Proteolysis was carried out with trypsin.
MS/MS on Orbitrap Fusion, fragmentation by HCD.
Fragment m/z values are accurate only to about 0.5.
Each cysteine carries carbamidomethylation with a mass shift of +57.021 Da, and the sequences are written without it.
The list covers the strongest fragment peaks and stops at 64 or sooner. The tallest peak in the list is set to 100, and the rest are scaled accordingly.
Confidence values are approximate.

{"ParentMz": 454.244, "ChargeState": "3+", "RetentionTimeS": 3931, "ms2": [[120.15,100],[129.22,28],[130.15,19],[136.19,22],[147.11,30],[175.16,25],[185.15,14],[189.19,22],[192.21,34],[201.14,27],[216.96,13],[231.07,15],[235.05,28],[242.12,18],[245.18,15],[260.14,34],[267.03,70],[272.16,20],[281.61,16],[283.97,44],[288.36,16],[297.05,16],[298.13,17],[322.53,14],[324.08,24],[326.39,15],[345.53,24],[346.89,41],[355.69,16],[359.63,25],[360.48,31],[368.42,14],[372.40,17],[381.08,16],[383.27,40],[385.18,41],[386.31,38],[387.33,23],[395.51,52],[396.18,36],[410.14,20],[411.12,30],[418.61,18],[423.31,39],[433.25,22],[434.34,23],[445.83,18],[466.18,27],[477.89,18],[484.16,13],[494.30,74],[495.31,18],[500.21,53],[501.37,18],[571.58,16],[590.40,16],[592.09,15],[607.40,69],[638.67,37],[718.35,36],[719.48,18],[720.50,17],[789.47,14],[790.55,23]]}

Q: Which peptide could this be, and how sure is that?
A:
  EKLEAAERATSR: 0.95

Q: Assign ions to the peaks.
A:
175.16  y1
434.34  y4
590.40  y5
360.48  y6^2
790.55  y7
396.18  y7^2 or b11^3
500.21  b4 or b9^2

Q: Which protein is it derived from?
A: Uncharacterized protein (Mchl_0751, B7KZE0), residues 48 to 59.

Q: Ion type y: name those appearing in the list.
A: y1, y4, y5, y6 and y7.